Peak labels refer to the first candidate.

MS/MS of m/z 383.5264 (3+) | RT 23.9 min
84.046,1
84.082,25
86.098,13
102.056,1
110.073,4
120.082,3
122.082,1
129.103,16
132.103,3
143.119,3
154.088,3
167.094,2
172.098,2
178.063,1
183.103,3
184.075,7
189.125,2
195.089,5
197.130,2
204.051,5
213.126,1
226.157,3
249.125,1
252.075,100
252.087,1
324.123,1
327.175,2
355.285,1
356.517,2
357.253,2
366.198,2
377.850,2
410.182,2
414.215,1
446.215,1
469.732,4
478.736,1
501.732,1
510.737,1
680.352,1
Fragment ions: y1 132.103; y2 189.125; y7++ 446.215; y8++ 510.737; y6-CH4SO 680.352; y7-CH4SO++ 414.215; y8-CH4SO++ 478.736; y8-H2O++ 501.732; precursor-NH3+++ 377.850; Imm-E-H2O 84.046; Imm-K-NH3 84.082; Imm-L/I 86.098; Imm-E 102.056; Imm-H 110.073; Imm-F 120.082
Suggested sequence: KEFM(ox)DRHGI (fairly high, 90%)
PTMs: oxidation on M4; Elemental formula: C49H77N15O15S; Mass error: +11.2 ppm; Intensity explained: 27%; Bond coverage: 4 of 8; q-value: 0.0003; Protein match: Trifunctional purine biosynthetic protein adenosine-3 (GART, P22102); Organism: Homo sapiens; Observed mass: 1147.557 Da; Order not shown by the fragments: F3-H7

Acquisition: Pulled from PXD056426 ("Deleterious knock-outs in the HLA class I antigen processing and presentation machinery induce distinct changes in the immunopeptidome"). Species sampled: Homo sapiens. Experimental condition: strain: HAP1; material: cultured cells; extract: HLA class I immunopeptides (W6/32 immunoprecipitation). The peptides were measured without protease digestion. How were the spectra acquired? On Q Exactive HF, using HCD.